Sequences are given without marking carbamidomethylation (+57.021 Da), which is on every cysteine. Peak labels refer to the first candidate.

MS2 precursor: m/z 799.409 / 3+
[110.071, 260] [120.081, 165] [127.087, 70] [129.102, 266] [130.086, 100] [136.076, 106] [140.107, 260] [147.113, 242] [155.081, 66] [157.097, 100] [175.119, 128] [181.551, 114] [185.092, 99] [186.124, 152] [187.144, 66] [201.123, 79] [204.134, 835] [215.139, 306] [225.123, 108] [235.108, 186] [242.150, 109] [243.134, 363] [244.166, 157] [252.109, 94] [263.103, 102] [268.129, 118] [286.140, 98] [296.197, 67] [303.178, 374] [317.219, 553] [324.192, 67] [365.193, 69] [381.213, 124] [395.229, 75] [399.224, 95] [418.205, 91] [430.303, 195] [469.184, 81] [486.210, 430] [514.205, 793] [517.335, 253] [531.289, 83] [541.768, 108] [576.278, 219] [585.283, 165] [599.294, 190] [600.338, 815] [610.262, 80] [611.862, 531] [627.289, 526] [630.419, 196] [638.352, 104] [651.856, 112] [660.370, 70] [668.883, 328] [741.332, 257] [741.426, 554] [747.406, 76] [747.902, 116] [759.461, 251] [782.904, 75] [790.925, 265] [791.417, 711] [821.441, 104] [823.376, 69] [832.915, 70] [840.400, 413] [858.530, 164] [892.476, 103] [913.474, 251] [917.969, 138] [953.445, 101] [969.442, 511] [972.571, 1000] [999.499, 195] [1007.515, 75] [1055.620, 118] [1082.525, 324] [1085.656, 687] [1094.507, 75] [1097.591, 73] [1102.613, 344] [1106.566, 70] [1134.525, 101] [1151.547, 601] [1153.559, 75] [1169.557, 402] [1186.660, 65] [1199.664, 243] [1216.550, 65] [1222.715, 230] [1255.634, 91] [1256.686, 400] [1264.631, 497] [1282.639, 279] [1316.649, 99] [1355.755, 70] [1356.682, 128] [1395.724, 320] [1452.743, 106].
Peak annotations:
175.119  y1
303.178  y2
418.205  y3
531.289  y4
741.426  y6
913.474  y8
1097.591  y9
832.915  y14^2
917.969  y16^2
999.499  y17^2
1106.566  y19^2
185.092  b2
286.140  b3
399.224  b4
268.129  b3-H2O
381.213  b4-H2O
157.097  a2
110.071  immonium H
136.076  immonium Y
Best match: SPTLYGISHDDLK(prop)GDPLLDQR, probability 0.40
Observed mass: 2395.205 Da

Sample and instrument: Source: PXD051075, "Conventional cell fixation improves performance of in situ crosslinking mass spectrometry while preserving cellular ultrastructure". The study's record names Escherichia coli and Homo sapiens. Conditions of this sample: strain: A549; material: cells; treatment: 4% formaldehyde fixation; dose: 1 mM labeling reagent; time: 30 min labeling; medium: Ham's F-12K with 10% FBS. The proteins were cleaved with trypsin. The measurements used Orbitrap Eclipse as the mass spectrometer and HCD for fragmentation.